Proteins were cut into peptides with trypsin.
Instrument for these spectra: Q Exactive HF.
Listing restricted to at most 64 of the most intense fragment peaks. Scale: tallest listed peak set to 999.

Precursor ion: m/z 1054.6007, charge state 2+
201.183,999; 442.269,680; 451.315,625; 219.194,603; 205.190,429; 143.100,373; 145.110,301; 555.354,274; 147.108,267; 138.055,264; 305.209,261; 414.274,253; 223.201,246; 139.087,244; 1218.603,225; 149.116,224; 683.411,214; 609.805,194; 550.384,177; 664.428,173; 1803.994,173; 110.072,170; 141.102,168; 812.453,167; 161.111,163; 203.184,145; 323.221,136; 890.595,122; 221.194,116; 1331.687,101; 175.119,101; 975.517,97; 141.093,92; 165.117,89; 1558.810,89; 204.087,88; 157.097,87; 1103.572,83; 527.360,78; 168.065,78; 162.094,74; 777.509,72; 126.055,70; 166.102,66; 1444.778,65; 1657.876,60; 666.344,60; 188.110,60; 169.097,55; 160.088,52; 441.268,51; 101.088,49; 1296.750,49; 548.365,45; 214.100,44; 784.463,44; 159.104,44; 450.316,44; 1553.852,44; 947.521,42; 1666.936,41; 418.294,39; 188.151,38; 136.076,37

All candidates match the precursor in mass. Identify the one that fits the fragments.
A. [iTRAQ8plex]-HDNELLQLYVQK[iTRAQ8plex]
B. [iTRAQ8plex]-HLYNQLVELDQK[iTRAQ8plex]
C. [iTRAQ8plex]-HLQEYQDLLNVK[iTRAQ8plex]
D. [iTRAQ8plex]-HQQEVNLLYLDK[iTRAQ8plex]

Candidate C, [iTRAQ8plex]-HLQEYQDLLNVK[iTRAQ8plex].

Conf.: 0.99
Peak annotations:
110.072,immonium H
136.076,immonium Y
305.209,tag ion
414.274,a1
442.269,b1
451.315,y1
527.360,a2
550.384,y2
555.354,b2
609.805,b7 2+
664.428,y3
666.344,b8 2+
683.411,b3
777.509,y4
784.463,a4
812.453,b4
890.595,y5
947.521,a5
975.517,b5
1103.572,b6
1218.603,b7
1296.750,y8
1331.687,b8
1444.778,b9
1553.852,y10
1558.810,b10
1657.876,b11
1666.936,y11